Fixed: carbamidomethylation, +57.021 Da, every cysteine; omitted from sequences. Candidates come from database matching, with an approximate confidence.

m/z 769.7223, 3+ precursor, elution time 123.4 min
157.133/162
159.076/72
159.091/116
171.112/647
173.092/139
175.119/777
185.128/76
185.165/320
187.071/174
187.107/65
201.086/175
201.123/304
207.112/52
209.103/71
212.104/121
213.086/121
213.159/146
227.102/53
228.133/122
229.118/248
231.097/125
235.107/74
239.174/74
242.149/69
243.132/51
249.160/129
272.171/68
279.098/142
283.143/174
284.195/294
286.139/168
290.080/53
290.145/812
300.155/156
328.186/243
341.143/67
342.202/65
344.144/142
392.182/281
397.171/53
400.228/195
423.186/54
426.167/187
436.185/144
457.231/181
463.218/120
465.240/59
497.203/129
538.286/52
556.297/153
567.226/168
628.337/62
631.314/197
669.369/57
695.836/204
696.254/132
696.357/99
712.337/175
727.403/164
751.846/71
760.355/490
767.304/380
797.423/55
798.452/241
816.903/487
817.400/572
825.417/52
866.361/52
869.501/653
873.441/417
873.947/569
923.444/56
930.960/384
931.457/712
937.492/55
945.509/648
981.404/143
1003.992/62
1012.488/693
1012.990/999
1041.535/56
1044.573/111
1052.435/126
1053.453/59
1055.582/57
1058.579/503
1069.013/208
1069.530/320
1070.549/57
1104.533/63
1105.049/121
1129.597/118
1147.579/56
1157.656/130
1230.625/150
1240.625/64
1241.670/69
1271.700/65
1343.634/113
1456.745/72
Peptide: VAIYDLLEENSFALPARDDR 0.99
Modified residues: none
Share of listed intensity explained: 47%
Bonds covered: 12 of 19
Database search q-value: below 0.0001
Protein match: UPF0262 protein SPOA0072 (SPOA0072, Q5LLF5)
Observed mass: 2306.145 Da
Order not shown by the fragments: S11-D18
Fragment annotation: 175.119 (y1) | 290.145 (y2) | 1147.579 (y10) | 631.314 (y11^2+) | 695.836 (y12^2+) | 760.355 (y13^2+) | 816.903 (y14^2+) | 873.441 (y15^2+) | 930.960 (y16^2+) | 1012.488 (y17^2+) | 1069.013 (y18^2+) | 1104.533 (y19^2+) | 171.112 (b2) | 284.195 (b3) | 712.337 (y6-NH3) | 825.417 (y7-NH3) | 751.846 (y13-NH3^2+) | 342.202 (DLL internal) | 392.182 (IYD internal) | 463.218 (AIYD internal) | 817.400 (y14^2+ M+1) | 873.947 (y15^2+ M+1) | 931.457 (y16^2+ M+1) | 1012.990 (y17^2+ M+1)
Probable co-eluting peptide: VIDLDLVEGATEADVAEMCEK [z=3] - 213.159 (b2) | 328.186 (b3) | 436.185 (y3) | 556.297 (b5) | 567.226 (y4) | 767.304 (y6) | 981.404 (y8) | 1052.435 (y9)

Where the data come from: The study covers Alteromonas macleodii and Ruegeria pomeroyi DSS-3. The sample: strain: DSS-3; material: cells; medium: acetate. Protein digestion was performed with trypsin. These spectra were measured on Orbitrap Fusion.